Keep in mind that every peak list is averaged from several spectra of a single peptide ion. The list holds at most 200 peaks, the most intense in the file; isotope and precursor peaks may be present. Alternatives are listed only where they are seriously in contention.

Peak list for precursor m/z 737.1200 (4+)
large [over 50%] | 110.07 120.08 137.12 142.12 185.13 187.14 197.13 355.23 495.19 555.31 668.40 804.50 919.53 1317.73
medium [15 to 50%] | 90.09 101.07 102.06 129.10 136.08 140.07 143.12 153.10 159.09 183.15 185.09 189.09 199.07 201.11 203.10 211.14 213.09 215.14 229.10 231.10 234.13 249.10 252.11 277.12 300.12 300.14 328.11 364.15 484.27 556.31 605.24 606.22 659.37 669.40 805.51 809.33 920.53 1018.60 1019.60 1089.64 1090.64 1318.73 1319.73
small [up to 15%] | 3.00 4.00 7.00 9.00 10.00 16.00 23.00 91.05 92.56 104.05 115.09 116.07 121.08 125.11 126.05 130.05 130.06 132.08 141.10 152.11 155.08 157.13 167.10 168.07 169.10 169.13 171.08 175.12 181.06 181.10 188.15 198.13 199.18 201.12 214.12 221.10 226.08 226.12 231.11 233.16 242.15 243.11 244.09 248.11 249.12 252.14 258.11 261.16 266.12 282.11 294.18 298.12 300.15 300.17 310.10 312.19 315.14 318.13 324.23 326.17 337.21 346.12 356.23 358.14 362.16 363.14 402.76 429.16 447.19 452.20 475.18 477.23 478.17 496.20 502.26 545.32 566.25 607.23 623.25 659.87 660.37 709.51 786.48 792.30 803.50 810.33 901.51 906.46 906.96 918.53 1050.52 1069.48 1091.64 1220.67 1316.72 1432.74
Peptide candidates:
* ITESEFLWQHNQDPMAVDK(+8)LAEGIR(+10) - confident, 99%
Modifications: a heavy SILAC label on K19 and a heavy SILAC label on R25
Theoretical neutral mass: 2944.4508 Da
Bond coverage: 14 of 24
Protein match: Transaldolase B (talB, P0A870)
Protein's organism: Escherichia coli
Residues the ladder does not order: I1-T2, E3-Q9, H10-Q12, G23-I24
Explained peaks: 101.07 -> immonium Q, 102.06 -> immonium E, 104.05 -> immonium M, 110.07 -> immonium H, 120.08 -> immonium F, 121.08 -> immonium F isotope, 159.09 -> immonium W, 185.09 -> DP-CO internal, 185.13 -> y1, 187.14 -> a2, 188.15 -> a2 isotope, 197.13 -> b2-H2O, 198.13 -> b2-H2O isotope, 201.11 -> PM-CO internal, 203.10 -> TE-CO internal, 213.09 -> DP internal, 215.14 -> b2, 229.10 -> PM internal, 231.10 -> TE internal, 233.16 -> FL-CO internal, 243.11 -> NQ internal, 244.09 -> QD internal, 249.12 -> EF-CO internal, 252.11 -> HN internal, 252.14 -> DK(+8) internal, 258.11 -> AEG internal, 261.16 -> FL internal, 266.12 -> QH internal, 277.12 -> EF internal, 300.12 -> TES-H2O internal, 300.14 -> PMA internal, 300.15 -> EGI internal, 300.17 -> LW internal, 315.14 -> WQ internal, 318.13 -> TES internal, 326.17 -> b3-H2O, 328.11 -> ESE-H2O internal, 346.12 -> ESE internal, 355.23 -> y3, 356.23 -> y3 isotope, 358.14 -> NQD internal, 364.15 -> SEF internal, 402.76 -> y7 2+, 452.20 -> WQH internal, 477.23 -> SEFL internal, 484.27 -> y4, 495.19 -> HNQD internal, 496.20 -> HNQD internal isotope, 545.32 -> y10 2+, 555.31 -> y5, 556.31 -> y5 isotope, 566.25 -> WQHN internal, 659.37 -> y12 2+, 659.87 -> y12 2+ isotope, 660.37 -> y12 2+ 2nd isotope, 668.40 -> y6, 669.40 -> y6 isotope, 804.50 -> y7, 805.51 -> y7 isotope, 906.46 -> y16 2+, 906.96 -> y16 2+ isotope, 919.53 -> y8, 920.53 -> y8 isotope, 1018.60 -> y9, 1019.60 -> y9 isotope, 1089.64 -> y10, 1090.64 -> y10 isotope, 1091.64 -> y10 2nd isotope, 1220.67 -> y11, 1317.73 -> y12, 1318.73 -> y12 isotope, 1319.73 -> y12 2nd isotope, 1432.74 -> y13

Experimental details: The biological material was derived from Escherichia coli. Which fragmentation method? HCD.